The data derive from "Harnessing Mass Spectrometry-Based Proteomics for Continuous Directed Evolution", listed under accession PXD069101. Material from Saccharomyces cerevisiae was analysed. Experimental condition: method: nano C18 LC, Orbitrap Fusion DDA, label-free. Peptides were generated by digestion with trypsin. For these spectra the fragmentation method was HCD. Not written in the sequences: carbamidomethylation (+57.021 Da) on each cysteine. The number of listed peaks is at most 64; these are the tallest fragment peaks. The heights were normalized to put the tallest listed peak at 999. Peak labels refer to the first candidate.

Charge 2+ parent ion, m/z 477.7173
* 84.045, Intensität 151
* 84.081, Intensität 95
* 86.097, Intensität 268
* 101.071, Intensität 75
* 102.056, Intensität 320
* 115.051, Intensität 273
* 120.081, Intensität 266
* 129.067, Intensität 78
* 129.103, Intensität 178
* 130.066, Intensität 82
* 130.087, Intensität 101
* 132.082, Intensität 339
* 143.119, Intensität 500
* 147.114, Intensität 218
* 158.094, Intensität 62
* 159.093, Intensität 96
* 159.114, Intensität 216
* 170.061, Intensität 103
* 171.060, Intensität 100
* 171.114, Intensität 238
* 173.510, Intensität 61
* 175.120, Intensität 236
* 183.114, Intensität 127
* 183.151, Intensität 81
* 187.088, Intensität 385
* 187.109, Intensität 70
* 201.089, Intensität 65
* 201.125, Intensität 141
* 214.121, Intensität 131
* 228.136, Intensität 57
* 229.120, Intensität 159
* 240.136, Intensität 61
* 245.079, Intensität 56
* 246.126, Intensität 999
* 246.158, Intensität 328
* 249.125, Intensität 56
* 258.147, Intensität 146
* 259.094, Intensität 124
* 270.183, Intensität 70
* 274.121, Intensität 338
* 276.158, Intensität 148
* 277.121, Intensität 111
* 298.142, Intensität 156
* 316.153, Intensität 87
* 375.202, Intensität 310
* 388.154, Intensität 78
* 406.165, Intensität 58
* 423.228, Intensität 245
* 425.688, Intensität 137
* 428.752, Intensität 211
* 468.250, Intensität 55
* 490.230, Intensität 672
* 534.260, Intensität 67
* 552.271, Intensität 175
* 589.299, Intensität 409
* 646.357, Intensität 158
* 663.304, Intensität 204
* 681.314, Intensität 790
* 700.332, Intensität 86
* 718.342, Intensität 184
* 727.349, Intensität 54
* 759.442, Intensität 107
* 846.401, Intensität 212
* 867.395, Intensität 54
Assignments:
y1 +K 147.114
y2 +E 276.158
y3 +F 423.228
y4 +E 552.271
y5 +E 681.314
y6 +W 867.395
b2 +SW 274.121
y1-H2O 129.103
y1-NH3 130.087
y2-H2O 258.147
y4-H2O 534.260
y5-H2O 663.304
y6-NH3++ 425.688
a2 246.126
EEF-H2O internal 388.154
EEF internal 406.165
imm(E-H2O) 84.045
imm(K-NH3) 84.081
imm(E) 102.056
imm(F) 120.081
imm(W) 159.093
Shortlist:
1. SWEEFEK [firm]
Mods: none
Calculated mass: 953.4131 Da
Mass error: +7.3 ppm
Matched intensity: 40%
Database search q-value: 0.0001
Species: Saccharomyces cerevisiae
Observed mass: 953.420 Da
Order not shown by the fragments: none